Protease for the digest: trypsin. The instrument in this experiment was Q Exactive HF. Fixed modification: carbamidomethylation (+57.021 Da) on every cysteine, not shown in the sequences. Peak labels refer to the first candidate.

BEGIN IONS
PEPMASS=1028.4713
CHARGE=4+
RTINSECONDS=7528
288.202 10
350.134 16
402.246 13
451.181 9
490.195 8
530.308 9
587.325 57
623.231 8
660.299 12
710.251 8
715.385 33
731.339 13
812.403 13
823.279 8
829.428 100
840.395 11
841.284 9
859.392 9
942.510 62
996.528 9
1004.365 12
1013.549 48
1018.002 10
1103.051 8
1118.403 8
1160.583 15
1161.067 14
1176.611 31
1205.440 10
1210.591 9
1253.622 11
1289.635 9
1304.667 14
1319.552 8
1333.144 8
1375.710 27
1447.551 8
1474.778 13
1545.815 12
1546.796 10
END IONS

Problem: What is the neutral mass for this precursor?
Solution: Computed: 4109.856 Da. Method: (m/z − 1.00728) × 4.

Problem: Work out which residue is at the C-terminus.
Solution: It is arginine (R).

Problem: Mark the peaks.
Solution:
288.202  y2
402.246  y3
530.308  y4
587.325  y5
715.385  y6
829.428  y7
942.510  y8
1013.549  y9
1176.611  y10
1304.667  y11
1375.710  y12
1474.778  y13
1545.815  y14
1018.002  y18^2
1103.051  y20^2
1160.583  y21^2
1253.622  y23^2
350.134  b3
451.181  b4
623.231  b6
1004.365  b9
1118.403  b10
1205.440  b11
1447.551  b13
812.403  y7-17
996.528  y9-17
490.195  b5-18

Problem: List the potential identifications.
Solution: SFDTGDSMYNSLESASVDAVMDDKAVAQYAINQGQNLR
Conf.: 99%
Lower-ranked matches: none

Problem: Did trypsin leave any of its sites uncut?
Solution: 1 found, after K24.